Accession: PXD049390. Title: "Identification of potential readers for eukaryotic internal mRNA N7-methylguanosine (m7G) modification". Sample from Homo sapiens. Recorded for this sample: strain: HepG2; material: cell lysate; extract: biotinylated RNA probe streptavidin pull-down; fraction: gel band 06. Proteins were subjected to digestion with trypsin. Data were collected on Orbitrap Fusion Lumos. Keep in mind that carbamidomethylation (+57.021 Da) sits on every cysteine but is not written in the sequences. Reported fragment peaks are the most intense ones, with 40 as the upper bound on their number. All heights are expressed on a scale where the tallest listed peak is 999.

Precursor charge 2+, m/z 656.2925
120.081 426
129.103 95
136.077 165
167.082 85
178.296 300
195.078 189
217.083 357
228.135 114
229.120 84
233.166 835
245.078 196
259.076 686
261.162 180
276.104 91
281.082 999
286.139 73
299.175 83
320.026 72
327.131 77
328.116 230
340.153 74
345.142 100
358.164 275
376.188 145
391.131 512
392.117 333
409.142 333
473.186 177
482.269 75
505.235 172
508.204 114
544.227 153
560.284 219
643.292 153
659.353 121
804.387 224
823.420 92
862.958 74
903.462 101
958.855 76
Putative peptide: FLDELDAVQM(ox)D
Estimated probability: 99%
Modifications: oxidation on M10
Bonds covered: 6 of 10
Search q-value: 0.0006
Protein match: DNA-directed RNA polymerases I and III subunit RPAC1 (POLR1C, O15160)
Residues: 336-346
Species: Homo sapiens
Peak identities:
F immonium 120.081
y2-CH4SO 217.083
int(VQ) 228.135
int(LD) 229.120
a2 233.166
int(DE) 245.078
b2 261.162
int(QM(ox)) 276.104
y2 281.082
int(AVQ) 299.175
int(LDE-H2O) 340.153
y3-CH4SO 345.142
int(LDE) 358.164
b3 376.188
y3-H2O 391.131
y3-NH3 392.117
y3 409.142
b4 505.235
y4 508.204
b7 804.387
b8 903.462